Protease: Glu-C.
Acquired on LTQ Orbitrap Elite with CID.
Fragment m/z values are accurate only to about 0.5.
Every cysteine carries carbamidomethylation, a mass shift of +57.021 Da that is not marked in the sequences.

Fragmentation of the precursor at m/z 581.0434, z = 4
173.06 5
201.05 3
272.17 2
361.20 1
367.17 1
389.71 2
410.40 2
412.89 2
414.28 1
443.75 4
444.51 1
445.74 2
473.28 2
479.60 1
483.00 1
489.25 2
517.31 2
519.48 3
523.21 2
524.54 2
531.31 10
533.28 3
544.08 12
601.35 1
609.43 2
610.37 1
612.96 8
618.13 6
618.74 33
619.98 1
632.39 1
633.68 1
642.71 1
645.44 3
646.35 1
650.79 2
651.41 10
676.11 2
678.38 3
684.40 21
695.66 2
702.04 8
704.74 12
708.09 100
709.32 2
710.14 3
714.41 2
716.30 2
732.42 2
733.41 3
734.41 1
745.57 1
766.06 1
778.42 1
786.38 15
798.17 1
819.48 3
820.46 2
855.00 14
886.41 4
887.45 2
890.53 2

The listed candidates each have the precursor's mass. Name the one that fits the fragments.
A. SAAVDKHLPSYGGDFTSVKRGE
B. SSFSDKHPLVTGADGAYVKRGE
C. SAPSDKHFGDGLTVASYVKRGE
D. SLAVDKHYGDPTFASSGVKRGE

D
b and y ions matched to peaks: 8 for A, 10 for B, 6 for C and 25 for D.

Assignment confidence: 99%
Peak annotations: 645.44 [y6]; 732.42 [y7 +S]; 819.48 [y8 +S]; 410.40 [y8++]; 519.48 [y10++ +FA]; 618.74 [y12++ +PT]; 704.74 [y14++ +GD]; 612.96 [y17+++ +KHY]; 651.41 [y18+++ +D]; 684.40 [y19+++ +V]; 201.05 [b2 +SL]; 544.08 [b10++]; 716.30 [b13++ +PTF]; 733.41 [b7-H2O]; 173.06 [a2]; 708.09 [y20+++ or b13-NH3++]; 646.35 [y6 iso1]; 734.41 [b7-H2O iso1]; 820.46 [y8 iso1]